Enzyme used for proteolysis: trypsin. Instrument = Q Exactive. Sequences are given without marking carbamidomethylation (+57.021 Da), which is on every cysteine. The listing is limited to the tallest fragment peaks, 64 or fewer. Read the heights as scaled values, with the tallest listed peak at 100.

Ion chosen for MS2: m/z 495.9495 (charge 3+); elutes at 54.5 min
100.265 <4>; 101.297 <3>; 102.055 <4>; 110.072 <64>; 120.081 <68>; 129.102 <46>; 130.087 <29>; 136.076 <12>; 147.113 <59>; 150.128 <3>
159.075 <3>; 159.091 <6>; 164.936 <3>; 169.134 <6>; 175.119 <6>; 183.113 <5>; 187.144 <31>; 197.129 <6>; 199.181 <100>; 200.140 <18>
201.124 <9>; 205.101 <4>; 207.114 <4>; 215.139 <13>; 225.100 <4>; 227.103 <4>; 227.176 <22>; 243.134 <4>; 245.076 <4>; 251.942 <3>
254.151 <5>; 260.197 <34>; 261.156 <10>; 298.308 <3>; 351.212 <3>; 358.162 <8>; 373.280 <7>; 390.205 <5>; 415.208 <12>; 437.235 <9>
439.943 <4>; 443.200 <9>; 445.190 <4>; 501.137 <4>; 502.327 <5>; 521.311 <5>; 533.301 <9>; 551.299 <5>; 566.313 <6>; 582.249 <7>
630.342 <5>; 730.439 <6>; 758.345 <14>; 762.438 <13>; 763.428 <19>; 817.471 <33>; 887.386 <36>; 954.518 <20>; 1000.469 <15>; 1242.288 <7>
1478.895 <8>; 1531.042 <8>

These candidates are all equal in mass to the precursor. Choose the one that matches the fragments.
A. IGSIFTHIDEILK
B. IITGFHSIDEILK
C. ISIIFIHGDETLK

B: IITGFHSIDEILK. Matching the b and y ions to the spectrum gives 6 for A, 11 for B and 3 for C.

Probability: 99%
Explained peaks: immonium E at 102.06; immonium H at 110.07; immonium F at 120.08; y1-18 at 129.10; y1-17 at 130.09; y1 at 147.11; internal TG at 159.08; internal SI-18 at 183.11; y3^2 at 187.14; internal IT-18 at 197.13; a2 at 199.18; internal SI at 201.12; internal IT at 215.14; internal HS at 225.10; b2 at 227.18; internal EI at 243.13; internal DE at 245.08; y2 at 260.20; internal IDE at 358.16; y3 at 373.28; internal SIDE at 445.19; y4 at 502.33; y9^2 at 551.30; y11^2 at 630.34; y6 at 730.44; y7 at 817.47; y8 at 954.52